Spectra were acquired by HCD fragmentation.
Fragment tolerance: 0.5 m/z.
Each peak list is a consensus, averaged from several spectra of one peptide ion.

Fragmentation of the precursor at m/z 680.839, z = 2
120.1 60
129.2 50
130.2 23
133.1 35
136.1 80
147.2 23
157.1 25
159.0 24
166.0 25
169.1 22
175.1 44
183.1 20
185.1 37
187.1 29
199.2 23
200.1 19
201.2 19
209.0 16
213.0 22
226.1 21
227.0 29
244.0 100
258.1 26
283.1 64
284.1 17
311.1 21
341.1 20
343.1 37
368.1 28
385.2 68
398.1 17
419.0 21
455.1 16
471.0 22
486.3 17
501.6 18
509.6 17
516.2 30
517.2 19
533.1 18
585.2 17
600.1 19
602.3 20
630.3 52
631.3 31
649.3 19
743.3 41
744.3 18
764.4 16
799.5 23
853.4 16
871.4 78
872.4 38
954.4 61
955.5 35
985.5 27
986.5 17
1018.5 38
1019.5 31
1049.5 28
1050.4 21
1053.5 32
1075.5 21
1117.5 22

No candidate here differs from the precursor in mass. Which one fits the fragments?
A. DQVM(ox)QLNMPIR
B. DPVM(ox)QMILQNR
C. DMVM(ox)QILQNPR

A. b and y ions matched: 11 for A, 3 for B and 1 for C.

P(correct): 0.99
What each peak is:
157.1 → y1-H2O
175.1 → y1
226.1 → b2-H2O
227.0 → b2-NH3
244.0 → b2
343.1 → b3
385.2 → y3
509.6 → y8++
516.2 → y4
600.1 → b5-H2O
630.3 → y5
743.3 → y6
744.3 → y6 13C
871.4 → y7
872.4 → y7 13C
1018.5 → y8
1019.5 → y8 13C
1117.5 → y9